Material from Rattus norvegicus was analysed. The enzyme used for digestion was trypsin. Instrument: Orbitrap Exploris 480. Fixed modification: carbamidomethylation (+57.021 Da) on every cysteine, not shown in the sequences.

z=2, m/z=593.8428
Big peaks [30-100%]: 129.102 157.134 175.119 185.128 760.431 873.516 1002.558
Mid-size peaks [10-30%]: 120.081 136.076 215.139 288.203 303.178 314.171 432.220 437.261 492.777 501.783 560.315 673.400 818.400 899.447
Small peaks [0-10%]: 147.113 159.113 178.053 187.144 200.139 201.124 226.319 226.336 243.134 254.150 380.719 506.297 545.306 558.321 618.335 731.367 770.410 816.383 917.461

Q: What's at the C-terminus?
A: Arginine, written R.

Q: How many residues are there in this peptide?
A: It has 10 residues.

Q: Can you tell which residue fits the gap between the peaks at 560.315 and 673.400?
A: A difference of 113.085 is observed; it matches leucine or isoleucine (L/I), residue mass 113.084.

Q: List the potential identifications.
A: AIELSLKEQR
Estimated confidence: near certain
Runners-up: none

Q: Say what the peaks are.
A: {"157.134": "a2", "175.119": "y1", "185.128": "b2", "201.124": "internal LS", "215.139": "internal IE-CO", "243.134": "internal IE", "303.178": "y2", "314.171": "b3", "380.719": "y6 2+", "432.220": "y3", "437.261": "y7 2+", "492.777": "y8-H2O 2+", "501.783": "y8 2+", "558.321": "y9 2+", "560.315": "y4", "673.400": "y5", "760.431": "y6", "873.516": "y7", "1002.558": "y8"}

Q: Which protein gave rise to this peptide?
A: RCG55706 (Stam, A0A0G2K9W6), residues 179 to 188.

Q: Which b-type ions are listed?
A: b2 and b3.

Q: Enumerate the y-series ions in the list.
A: y1, y2, y3, y4, y5, y6, y7, y8 and y9.